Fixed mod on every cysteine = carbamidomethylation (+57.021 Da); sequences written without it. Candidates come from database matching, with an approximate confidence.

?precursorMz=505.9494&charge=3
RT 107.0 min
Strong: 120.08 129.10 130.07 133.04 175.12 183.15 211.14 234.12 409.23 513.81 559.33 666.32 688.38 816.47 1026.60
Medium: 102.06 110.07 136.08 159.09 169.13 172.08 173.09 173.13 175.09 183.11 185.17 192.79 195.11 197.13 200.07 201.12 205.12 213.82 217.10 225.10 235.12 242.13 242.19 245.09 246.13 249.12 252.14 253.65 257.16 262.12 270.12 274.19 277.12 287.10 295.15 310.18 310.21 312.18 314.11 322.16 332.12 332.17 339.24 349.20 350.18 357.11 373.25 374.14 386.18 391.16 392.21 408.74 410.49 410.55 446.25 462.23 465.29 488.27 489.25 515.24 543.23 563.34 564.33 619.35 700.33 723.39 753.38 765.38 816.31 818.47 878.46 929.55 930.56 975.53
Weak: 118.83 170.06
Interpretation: NFEVPIKEWVVR
Est. probability: 99%
Calculated mass: 1514.8245 Da
Mass error: +1.2 ppm
Share of listed intensity explained: 53%
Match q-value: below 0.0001
From protein: Uncharacterized protein (DPMN_118691, A0A9D4JRB3)
Residues: 146-157
Order not shown by the fragments: N1-F2
Assigned peaks: 513.81 -> y_8 2+, 183.15 -> internal PI-CO, 816.47 -> y_6, 120.08 -> imm F, 688.38 -> y_5, 175.12 -> y_1, 234.12 -> a_2, 559.33 -> y_4, 1026.60 -> y_8, 211.14 -> internal PI, 929.55 -> y_7, 408.74 -> y_6 2+, 245.09 -> b_2-NH3, 277.12 -> internal FE, 249.12 -> internal FE-CO, 159.09 -> imm W, 262.12 -> b_2, 373.25 -> y_3, 197.13 -> internal VP, 274.19 -> y_2, 563.34 -> y_9 2+, 169.13 -> internal VP-CO, 391.16 -> b_3, 102.06 -> imm E, 310.21 -> internal VPI, 339.24 -> internal PIK, 465.29 -> y_7 2+, 619.35 -> y_10-NH3 2+, 374.14 -> b_3-NH3, 242.19 -> internal IK, 257.16 -> y_2-NH3

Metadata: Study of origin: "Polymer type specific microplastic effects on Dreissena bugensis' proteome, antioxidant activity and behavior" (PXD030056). The sample material stems from Dreissena rostriformis bugensis. Experimental condition: material: digestive gland. Peptides were produced with trypsin as the protease. The peptides were measured on Q Exactive HF-X.